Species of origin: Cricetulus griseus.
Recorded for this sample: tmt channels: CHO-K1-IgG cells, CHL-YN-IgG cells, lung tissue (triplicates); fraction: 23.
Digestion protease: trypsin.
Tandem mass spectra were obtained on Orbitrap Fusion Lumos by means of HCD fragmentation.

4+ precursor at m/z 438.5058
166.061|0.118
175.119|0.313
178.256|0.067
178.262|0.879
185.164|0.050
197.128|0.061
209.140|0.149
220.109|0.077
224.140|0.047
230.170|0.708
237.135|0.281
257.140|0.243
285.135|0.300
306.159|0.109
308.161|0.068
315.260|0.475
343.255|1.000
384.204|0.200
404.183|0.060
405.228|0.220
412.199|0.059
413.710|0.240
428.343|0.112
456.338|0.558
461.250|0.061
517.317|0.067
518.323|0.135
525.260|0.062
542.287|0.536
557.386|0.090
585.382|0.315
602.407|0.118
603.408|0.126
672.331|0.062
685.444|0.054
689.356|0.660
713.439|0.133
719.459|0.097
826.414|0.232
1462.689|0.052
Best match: (+229.16)-LLEQLVHFHVMR (99%)
PTMs: a TMT 6/10/11-plex tag on the N-terminus
Formula: C78[13C]4H132N21[15N]O18S
Monoisotopic mass: 1749.9915 Da
Mass error: +1.5 ppm
Bond coverage: 10 of 11
Source protein: Proteasome (prosome, macropain) assembly chaperone 4 (Psmg4, G3GZ09)
Observed mass: 1749.994 Da
Order not fixed by the main ion series: L5-V6
Peak annotations: 175.119 -> y1, 209.140 -> int(VH-CO), 230.170 -> intact tag, 237.135 -> int(VH), 257.140 -> int(HF-CO), 285.135 -> int(HF), 306.159 -> y2, 315.260 -> a1, 343.255 -> b1, 384.204 -> int(VHF), 405.228 -> y3, 413.710 -> y6 2+, 428.343 -> a2, 456.338 -> b2, 525.260 -> y4-NH3, 542.287 -> y4, 557.386 -> a3, 585.382 -> b3, 672.331 -> y5-NH3, 685.444 -> a4, 689.356 -> y5, 713.439 -> b4, 826.414 -> y6